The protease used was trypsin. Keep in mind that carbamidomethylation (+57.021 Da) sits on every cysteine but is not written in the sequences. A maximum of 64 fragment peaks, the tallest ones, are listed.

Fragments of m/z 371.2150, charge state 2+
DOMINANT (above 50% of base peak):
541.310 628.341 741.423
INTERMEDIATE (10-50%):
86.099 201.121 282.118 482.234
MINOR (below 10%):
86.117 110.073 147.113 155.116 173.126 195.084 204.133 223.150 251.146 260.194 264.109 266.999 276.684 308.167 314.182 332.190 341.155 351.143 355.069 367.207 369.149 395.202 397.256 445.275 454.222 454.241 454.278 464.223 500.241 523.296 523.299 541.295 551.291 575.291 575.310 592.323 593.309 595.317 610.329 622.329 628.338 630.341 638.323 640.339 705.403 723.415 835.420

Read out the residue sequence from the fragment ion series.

The precursor at m/z 371.2150, charge 2+, has a neutral mass of 740.415 Da.

Start at 19.018 (water plus a proton) and follow the y series from the C-terminus:
y1 147.113: +128.095 = K
y2 260.194: +113.081 = L/I
y3 397.256: +137.062 = H
y4 454.278: +57.022 = G
y5 541.310: +87.032 = S
y6 628.341: +87.031 = S
From the end of the y ladder to the whole peptide (MH+): 113.08 = L/I

In the b series, reading runs from the N-terminus and begins at a proton (1.007):
b2 201.121: +200.114 = a gap that may be L/I + S, or T + V (this step gives no order)
b ion 482.234: +281.113 = residues not identified by this step
b ion 595.317: +113.083 = L/I
MH+ less water exceeds the last b ion by 128.10, corresponding to K

The peptide in the match is LSSGHLK, at 740.418 Da by calculation. The steps do not tell L from I, so the letters chosen there are not shown by the ladders.

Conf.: 0.99
Fragment assignments: [(110.073, "Imm-H"), (147.113, "y1"), (173.126, "a2"), (201.121, "b2"), (260.194, "y2"), (264.109, "internal SGH-H2O"), (282.118, "internal SGH"), (369.149, "internal SSGH"), (395.202, "internal SGHL"), (397.256, "y3"), (454.241, "a5"), (454.278, "y4"), (464.223, "b5-H2O"), (482.234, "b5"), (523.299, "y5-H2O"), (541.310, "y5"), (595.317, "b6"), (610.329, "y6-H2O"), (628.341, "y6"), (741.423, "p")]